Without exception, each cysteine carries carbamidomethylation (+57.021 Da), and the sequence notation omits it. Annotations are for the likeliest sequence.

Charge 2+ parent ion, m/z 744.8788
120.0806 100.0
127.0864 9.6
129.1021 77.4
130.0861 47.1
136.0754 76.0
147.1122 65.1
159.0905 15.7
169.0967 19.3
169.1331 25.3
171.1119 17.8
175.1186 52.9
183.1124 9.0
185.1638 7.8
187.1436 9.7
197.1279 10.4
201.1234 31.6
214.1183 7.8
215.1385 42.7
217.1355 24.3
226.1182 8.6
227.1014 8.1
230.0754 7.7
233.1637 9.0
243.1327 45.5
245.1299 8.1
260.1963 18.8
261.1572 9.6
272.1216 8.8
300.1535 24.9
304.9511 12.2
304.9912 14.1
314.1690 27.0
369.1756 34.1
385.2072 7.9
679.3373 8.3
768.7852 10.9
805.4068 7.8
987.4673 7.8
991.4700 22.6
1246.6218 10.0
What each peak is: 129.1021 [y1-H2O], 147.1122 [y1], 130.0861 [y1-NH3], 243.1327 [b2], 215.1385 [a2], 314.1690 [b3], 991.4700 [y8], 159.0905 [imm W], 1246.6218 [y11], 272.1216 [int. EAA], 679.3373 [y12-H2O++], 385.2072 [b4]
Possible sequences: {"IEAALWEEIEASK": "almost certain, 99%"}
Chemical formula: C67H105N15O23
Calculated mass: 1487.7508 Da
Intensity explained: 39%
Bonds covered: 5 of 12
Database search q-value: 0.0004
Protein match: Large ribosomal subunit protein bL19m (Mrpl19, Q9D338)
Protein positions: 278-290
Measured neutral mass: 1487.743 Da
Order not fixed by the main ion series: I1-E2, W6-S12

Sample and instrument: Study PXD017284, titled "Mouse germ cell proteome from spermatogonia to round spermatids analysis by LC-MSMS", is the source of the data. Sample source (organism): Mus musculus. Recorded for this sample: material: male germ cells; fraction: fraction 2. Protease used: trypsin. Instrument = Q Exactive HF; fragmentation = HCD.